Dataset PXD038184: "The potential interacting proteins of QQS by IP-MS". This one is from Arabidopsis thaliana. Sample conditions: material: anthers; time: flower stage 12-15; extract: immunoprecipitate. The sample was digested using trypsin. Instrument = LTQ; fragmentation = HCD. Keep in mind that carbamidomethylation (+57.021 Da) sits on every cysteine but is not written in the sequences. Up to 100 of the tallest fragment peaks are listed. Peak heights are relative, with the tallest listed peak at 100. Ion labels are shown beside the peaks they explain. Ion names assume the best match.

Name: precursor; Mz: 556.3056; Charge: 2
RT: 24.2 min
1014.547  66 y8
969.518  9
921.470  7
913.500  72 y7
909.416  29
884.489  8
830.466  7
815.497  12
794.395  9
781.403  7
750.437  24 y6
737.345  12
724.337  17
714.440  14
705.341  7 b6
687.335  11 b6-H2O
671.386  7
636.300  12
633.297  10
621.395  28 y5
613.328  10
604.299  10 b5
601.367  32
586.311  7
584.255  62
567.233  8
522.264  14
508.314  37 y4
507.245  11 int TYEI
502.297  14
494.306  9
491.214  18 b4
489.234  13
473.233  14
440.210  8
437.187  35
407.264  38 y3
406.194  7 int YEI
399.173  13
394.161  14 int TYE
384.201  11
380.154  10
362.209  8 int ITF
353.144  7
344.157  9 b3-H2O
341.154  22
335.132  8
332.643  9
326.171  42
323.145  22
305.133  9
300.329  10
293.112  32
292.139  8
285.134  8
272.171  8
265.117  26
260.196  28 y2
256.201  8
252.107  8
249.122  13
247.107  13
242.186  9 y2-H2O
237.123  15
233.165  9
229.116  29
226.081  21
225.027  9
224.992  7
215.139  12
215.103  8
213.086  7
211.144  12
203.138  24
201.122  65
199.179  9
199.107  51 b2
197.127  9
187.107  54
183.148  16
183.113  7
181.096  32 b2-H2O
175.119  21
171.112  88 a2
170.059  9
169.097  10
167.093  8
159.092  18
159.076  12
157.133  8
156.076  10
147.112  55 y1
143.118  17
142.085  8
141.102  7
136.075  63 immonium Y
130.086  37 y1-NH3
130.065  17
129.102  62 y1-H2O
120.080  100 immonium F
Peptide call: PTYEITFLK
Match probability: 99%
PTMs: none | Chemical formula: C54H82N10O15 | Calculated mass: 1110.5961 Da | Mass error: +0.5 ppm | Matched intensity: 44% | Bonds covered: 8 of 8 | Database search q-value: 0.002 | Precursor neutral mass: 1110.597 Da